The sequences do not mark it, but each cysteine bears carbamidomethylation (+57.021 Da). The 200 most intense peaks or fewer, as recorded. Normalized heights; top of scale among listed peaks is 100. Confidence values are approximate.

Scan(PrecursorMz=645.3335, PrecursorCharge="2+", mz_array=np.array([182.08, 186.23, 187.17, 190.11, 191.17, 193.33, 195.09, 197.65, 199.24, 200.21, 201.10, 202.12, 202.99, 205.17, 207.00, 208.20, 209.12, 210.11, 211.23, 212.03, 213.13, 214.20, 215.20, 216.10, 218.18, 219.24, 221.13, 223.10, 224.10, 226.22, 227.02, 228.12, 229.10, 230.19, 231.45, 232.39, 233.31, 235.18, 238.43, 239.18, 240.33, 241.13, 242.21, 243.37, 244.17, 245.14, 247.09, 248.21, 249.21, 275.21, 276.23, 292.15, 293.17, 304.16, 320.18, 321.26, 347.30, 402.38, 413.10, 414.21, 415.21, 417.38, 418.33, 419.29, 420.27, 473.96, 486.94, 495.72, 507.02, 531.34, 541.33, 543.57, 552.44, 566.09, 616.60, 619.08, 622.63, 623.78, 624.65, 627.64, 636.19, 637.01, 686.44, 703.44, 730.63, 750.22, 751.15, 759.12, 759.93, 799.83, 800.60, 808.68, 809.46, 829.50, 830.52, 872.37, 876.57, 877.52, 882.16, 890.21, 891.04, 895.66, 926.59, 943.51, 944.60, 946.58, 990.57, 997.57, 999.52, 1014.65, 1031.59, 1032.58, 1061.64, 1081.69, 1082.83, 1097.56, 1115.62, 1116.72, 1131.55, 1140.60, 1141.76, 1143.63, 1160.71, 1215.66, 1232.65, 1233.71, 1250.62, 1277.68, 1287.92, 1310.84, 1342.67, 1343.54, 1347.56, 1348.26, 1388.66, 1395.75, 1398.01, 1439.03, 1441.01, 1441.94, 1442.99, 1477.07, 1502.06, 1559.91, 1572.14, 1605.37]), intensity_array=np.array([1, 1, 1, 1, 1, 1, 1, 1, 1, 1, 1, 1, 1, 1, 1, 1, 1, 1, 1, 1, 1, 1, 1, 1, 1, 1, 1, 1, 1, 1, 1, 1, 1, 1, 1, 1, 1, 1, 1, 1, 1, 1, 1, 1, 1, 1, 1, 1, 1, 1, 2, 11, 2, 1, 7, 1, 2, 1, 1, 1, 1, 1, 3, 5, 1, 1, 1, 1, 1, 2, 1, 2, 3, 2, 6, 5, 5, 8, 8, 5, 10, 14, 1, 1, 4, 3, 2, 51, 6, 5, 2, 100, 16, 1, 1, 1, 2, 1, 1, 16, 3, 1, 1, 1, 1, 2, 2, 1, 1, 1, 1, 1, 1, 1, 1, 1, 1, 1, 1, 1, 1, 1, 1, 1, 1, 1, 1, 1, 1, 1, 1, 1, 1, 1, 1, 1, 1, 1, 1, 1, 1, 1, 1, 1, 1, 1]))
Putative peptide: ADINTK[Carbamyl]WAATR, doubtful, 35%
Marked peaks:
347.30  y3
418.33  y4
552.44  y9^2
636.19  parent-H2O^2

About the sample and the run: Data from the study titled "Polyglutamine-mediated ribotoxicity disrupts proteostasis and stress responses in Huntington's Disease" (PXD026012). The study's record names Homo sapiens and Mus musculus. The study asks how polyglutamine-expanded huntingtin disrupts translation, leading to ribosome pausing, collisions and eIF5A depletion in Huntington's disease models. Proteomics was done on isolated polysomes, including RNase-digested polysomes, and on detergent-resistant aggregate fractions from HD mouse brain and cultured cells. Sample details: method: CID, ion trap MS/MS peak list (MaxQuant). The proteins underwent trypsin digestion. The fragment scans are low resolution (about ±0.5 m/z).